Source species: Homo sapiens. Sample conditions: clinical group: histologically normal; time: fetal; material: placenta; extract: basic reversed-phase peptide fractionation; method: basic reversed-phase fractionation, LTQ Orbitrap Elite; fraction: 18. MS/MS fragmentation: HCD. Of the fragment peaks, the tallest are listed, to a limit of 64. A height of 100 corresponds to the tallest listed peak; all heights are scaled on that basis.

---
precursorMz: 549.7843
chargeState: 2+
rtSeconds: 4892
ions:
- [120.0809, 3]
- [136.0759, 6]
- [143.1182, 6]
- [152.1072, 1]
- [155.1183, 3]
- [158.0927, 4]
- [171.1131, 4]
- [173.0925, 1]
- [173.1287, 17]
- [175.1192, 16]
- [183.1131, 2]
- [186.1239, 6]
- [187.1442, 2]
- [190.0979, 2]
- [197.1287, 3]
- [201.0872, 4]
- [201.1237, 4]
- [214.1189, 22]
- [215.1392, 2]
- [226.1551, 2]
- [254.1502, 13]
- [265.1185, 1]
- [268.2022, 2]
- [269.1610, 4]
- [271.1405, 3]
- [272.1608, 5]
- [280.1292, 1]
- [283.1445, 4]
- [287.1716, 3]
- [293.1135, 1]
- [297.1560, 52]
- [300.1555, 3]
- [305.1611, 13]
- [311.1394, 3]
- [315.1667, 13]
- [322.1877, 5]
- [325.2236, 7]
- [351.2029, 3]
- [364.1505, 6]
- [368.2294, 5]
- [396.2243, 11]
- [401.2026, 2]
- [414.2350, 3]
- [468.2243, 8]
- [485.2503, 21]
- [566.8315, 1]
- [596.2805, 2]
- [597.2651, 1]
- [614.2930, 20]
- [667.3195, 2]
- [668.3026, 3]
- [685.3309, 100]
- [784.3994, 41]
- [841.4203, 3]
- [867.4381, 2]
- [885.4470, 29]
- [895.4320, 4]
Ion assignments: y1 +R 175.1192 | y2 +F 322.1877 | y3 +Y 485.2503 | y4 +E 614.2930 | y5 +A 685.3309 | y6 +V 784.3994 | y7 +T 885.4470 | b2 +[Carbamyl]-GL 214.1189 | b3 +T 315.1667 | b4 +V 414.2350 | y1-NH3 158.0927 | y2-NH3 305.1611 | y3-NH3 468.2243 | y4-H2O 596.2805 | y4-NH3 597.2651 | y5-H2O 667.3195 | y5-NH3 668.3026 | y7-H2O 867.4381 | b3-H2O 297.1560 | b4-H2O 396.2243 | a2 186.1239 | a3 287.1716 | VA-CO internal 143.1182 | VA internal 171.1131 | AE-CO internal 173.0925 | TV-CO internal 173.1287 | TV-H2O internal 183.1131 | LT-CO internal 187.1442 | LT-H2O internal 197.1287 | AE internal 201.0872 | TV internal 201.1237 | LT internal 215.1392 | TVA-H2O internal 254.1502 | EY-CO internal 265.1185 | TVA internal 272.1608 | YF-CO internal 283.1445 | EY internal 293.1135 | VAE internal 300.1555 | YF internal 311.1394 | AEY internal 364.1505 | TVAE internal 401.2026 | imm. F 120.0809 | imm. Y 136.0759
Shortlist:
1. [Carbamyl]-GLTVAEYFR, very strong
Elemental formula: C50H75N13O15; Calculated mass: 1097.5506 Da; Source protein: ATP synthase F(1) complex subunit beta, mitochondrial (ATP5F1B, P06576); Position in protein: 286-294; Species: Homo sapiens; Order not fixed by the main ion series: G1-L2